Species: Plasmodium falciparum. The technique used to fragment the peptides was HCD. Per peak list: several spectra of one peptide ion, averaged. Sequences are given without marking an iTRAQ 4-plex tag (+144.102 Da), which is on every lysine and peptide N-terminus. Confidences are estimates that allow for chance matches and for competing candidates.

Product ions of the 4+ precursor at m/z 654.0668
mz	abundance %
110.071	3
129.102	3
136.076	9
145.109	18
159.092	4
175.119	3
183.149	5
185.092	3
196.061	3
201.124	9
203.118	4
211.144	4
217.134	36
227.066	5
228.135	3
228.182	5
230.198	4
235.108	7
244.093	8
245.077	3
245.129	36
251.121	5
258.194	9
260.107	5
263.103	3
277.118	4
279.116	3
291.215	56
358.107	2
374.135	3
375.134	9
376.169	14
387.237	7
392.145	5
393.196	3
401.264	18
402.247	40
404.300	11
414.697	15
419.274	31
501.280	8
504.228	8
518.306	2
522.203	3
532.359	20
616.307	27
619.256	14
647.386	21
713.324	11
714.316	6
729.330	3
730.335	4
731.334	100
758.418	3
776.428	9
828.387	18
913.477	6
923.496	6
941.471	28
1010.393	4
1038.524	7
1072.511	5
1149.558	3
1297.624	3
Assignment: IENDDPLMPFMQDFEDIQK
Est. probability: 0.99
PTMs: only the fixed ones
Molecular formula: C110[13C]6H177N25[15N]2O37S2
Explained intensity: 87%
Cleavages seen: 16 of 18
Order not shown by the fragments: P9-F10, M11-Q12
Matched peaks: 145.109 intact tag, 183.149 int. PL-CO, 211.144 int. PL, 217.134 int. LM-CO, 227.066 int. ED-H2O, 230.198 a1+, 235.108 int. DF-CO, 244.093 int. EN, 245.077 int. ED, 245.129 int. LM, 251.121 int. FM-CO, 258.194 b1+, 260.107 int. MQ, 263.103 int. DF, 277.118 int. FE, 279.116 int. FM, 291.215 y1+, 374.135 int. DFE-H2O, 375.134 int. MQD, 376.169 int. MPF, 387.237 b2+, 392.145 int. DFE, 401.264 y2-H2O+, 402.247 y2-NH3+, 419.274 y2+, 501.280 b3+, 504.228 int. PFMQ, 522.203 int. FMQD, 532.359 y3+, 616.307 b4+, 619.256 int. PFMQD, 647.386 y4+, 713.324 b5-H2O+, 714.316 b5-H2O+ 13C, 731.334 b5+, 758.418 y5-H2O+, 776.428 y5+, 828.387 b6+, 913.477 a7+, 923.496 y6+, 941.471 b7+, 1038.524 y7+, 1072.511 b8+, 1149.558 y8-NH3+, 1297.624 y9+